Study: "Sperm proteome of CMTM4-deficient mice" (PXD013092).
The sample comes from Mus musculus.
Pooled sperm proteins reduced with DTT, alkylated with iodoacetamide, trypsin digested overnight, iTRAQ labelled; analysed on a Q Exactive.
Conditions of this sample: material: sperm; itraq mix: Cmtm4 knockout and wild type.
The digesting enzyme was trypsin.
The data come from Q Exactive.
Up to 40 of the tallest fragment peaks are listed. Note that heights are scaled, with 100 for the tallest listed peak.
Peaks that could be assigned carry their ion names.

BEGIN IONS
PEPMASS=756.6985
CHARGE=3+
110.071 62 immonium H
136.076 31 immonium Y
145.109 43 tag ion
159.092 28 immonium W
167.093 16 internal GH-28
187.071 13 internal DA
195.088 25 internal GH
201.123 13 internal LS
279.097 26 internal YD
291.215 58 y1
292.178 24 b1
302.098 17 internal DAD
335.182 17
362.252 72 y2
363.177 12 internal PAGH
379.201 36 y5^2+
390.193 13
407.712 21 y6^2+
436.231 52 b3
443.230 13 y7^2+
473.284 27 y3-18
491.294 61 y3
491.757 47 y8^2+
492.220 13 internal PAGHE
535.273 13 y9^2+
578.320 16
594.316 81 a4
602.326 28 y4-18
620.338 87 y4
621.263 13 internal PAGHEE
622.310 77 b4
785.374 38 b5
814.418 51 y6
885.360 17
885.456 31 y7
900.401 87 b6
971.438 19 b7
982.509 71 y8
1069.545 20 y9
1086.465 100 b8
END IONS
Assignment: [iTRAQ4plex]-FSGWYDADLSPAGHEEAK[iTRAQ4plex], 99%
Formula: C97[13C]6H146N24[15N]2O32 | Calculated mass: 2267.0738 Da | Precursor mass error: -0.1 ppm | Bonds covered: 16 of 17 | Protein match: Phosphoglycerate mutase 1 (Pgam1, Q9DBJ1) | Protein positions: 22-39 | Species: Mus musculus | Neutral mass: 2267.074 Da | Order not fixed by the main ion series: S2-G3